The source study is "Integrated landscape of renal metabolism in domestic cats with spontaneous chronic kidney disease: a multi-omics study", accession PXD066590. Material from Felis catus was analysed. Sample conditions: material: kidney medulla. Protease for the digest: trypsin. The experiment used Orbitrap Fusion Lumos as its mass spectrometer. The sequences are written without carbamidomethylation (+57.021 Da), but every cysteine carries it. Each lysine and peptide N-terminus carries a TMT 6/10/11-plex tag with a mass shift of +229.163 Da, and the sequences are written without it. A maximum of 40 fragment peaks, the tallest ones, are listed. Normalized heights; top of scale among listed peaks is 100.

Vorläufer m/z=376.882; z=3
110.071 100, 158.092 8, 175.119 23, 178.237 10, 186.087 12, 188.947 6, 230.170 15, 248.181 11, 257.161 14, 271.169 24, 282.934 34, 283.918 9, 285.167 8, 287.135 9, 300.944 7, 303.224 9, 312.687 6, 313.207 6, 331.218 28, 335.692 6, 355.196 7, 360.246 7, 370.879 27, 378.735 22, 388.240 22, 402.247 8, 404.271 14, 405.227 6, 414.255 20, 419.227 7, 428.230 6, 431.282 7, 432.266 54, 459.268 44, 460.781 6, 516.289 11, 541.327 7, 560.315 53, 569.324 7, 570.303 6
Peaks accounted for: 110.071: immonium H, 432.266: b2, 560.315: y5, 459.268: y4, 331.218: b1, 370.879: prec-H2O^3+, 175.119: y1, 414.255: b2-H2O, 230.170: intact tag, 404.271: a2, 257.161: y2-NH3, 186.087: int. GQ, 287.135: int. TGQ, 303.224: a1, 402.247: y3, 158.092: y1-NH3, 285.167: b3^2+, 541.327: a3, 569.324: b3, 355.196: b5-H2O^2+, 419.227: b6-H2O^2+, 335.692: b4^2+, 428.230: b6^2+
Rank 1: TTHTGQVR
Chance of being right: 0.99
Alternative assignments: -
Mods: only the fixed ones | Molecular formula: C44[13C]4H82N15[15N]O15 | Calculated monoisotopic mass: 1127.6250 Da | Backbone bonds with an ion: 7 of 7 | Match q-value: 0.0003 | Source protein: Carboxylic ester hydrolase (CES2, A0ABI7W7D5) | Residues: 54-61 | Species: Felis catus | Order not shown by the fragments: none